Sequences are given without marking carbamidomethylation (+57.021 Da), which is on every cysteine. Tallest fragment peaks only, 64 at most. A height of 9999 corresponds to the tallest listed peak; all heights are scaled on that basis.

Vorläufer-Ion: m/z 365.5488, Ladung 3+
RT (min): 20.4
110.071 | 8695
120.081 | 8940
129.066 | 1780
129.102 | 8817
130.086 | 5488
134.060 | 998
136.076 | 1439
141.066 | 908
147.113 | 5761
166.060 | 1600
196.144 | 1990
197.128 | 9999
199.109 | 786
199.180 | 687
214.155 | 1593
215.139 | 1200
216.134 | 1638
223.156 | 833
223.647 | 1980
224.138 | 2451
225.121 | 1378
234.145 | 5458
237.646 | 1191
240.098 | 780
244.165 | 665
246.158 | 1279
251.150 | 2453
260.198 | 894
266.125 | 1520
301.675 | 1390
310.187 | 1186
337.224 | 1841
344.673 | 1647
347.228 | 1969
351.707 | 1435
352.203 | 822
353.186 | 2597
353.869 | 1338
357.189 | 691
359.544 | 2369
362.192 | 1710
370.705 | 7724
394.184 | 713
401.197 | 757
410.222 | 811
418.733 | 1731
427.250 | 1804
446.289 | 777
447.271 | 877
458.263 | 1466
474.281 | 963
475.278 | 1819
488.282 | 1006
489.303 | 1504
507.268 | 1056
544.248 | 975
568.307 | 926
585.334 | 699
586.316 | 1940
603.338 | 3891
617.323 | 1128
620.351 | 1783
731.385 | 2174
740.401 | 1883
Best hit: QLIHQQLSK (secure, 99%)
Modified residues: none; Molecular formula: C48H83N15O14; Calculated monoisotopic mass: 1093.6244 Da; Explained intensity: 61%; Cleavages seen: 7 of 8; Order not fixed by the main ion series: Q1-L2
Fragment assignments:
110.07	imm(H)
129.10	y1-H2O
130.09	y1-NH3
147.11	y1
214.16	a2
216.13	y2-H2O
223.16	internal IH-CO
224.14	b2-H2O
225.12	b2-NH3
234.15	y2
237.65	b4-H2O++
251.15	internal IH
266.13	internal HQ
301.68	b5-H2O++
337.22	b3-H2O
347.23	y3
359.54	precursor-H2O+++
362.19	y6-NH3++
370.71	y6++
394.18	internal HQQ
418.73	y7-NH3++
427.25	y7++
458.26	y4-NH3
474.28	b4-H2O
475.28	y4
507.27	internal IHQQ
585.33	y5-H2O
586.32	y5-NH3
603.34	y5
620.35	b5
731.39	b6-NH3
740.40	y6

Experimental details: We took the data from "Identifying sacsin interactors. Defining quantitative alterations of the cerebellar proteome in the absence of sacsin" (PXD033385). Organisms in this study: Homo sapiens and Mus musculus. Sample conditions: strain: C57BL/6; material: cerebellum; genotype: Sacs knockout; extract: whole tissue lysate (8 M urea); method: Orbitrap Exploris 480. Enzymatic digestion was performed using trypsin. MS/MS fragmentation: HCD.